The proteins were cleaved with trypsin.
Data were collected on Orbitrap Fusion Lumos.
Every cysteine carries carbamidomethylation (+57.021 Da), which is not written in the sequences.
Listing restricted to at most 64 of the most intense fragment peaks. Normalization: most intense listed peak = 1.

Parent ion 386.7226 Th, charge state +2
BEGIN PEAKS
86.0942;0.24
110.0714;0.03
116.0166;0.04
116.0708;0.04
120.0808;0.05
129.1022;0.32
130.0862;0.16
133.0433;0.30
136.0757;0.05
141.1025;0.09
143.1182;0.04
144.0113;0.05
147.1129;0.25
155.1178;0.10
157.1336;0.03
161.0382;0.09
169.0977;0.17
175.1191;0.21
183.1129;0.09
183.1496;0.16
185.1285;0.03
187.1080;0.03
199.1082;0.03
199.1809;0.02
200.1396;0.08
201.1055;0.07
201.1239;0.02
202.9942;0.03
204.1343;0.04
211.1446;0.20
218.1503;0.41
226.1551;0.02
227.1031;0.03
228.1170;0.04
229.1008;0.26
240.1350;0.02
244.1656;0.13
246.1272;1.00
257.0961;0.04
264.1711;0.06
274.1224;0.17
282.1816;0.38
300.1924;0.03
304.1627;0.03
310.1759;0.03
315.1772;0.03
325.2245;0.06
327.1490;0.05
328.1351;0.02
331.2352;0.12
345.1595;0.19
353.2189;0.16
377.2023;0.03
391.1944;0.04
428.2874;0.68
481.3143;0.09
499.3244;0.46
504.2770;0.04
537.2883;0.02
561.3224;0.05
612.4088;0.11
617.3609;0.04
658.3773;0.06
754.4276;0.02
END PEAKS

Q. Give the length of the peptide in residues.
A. The peptide is 8 residues long.

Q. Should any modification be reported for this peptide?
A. The answer is no.

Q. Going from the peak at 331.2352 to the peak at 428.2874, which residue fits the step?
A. Between the peaks lies a gap of 97.0522, matching proline (P), for which the residue mass is 97.0528.

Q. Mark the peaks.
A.
- 147.1129: y1 +K
- 218.1503: y2 +A
- 331.2352: y3 +I
- 428.2874: y4 +P
- 499.3244: y5 +A
- 274.1224: b3 +MAA
- 345.1595: b4 +A
- 129.1022: y1-H2O
- 130.0862: y1-NH3
- 200.1396: y2-H2O
- 201.1239: y2-NH3
- 327.1490: b4-H2O
- 537.2883: b6-H2O
- 246.1272: a3
- 141.1025: int. AP-CO
- 157.1336: int. IA-CO
- 169.0977: int. AP
- 185.1285: int. IA
- 240.1350: int. AAP
- 353.2189: int. AAPI

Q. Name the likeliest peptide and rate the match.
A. MAAAPIAK (prob. 0.99)
Further peaks fit a co-eluting peptide: IPALTEK (2+, m/z 386.23): b2 211.1446, b3 282.1816, y3 377.2023, y5 561.3224, y6 658.3773